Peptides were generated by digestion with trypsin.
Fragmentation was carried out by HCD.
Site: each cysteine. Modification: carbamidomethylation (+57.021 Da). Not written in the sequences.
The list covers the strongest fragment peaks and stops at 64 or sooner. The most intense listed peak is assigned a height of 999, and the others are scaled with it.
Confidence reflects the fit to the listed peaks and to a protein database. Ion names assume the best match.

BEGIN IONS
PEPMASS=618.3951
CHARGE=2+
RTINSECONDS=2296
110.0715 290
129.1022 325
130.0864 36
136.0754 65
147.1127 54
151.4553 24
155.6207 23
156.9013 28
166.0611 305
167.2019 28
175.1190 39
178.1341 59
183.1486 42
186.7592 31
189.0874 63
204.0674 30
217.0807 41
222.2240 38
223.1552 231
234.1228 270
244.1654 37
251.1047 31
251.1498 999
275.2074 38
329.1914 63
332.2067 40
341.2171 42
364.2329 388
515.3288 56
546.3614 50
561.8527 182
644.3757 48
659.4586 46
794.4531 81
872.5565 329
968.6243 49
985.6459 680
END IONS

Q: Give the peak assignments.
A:
  110.07 immonium H
  129.10 y(1)-H2O
  130.09 y(1)-NH3
  147.11 y(1)
  223.16 a(2)
  251.15 b(2)
  275.21 y(2)
  364.23 b(3)
  546.36 y(5)
  561.85 y(10)^2
  872.56 y(8)
  985.65 y(9)

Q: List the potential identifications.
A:
#1 IHLVNLTGLKK | 99%

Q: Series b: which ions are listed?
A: b2 and b3.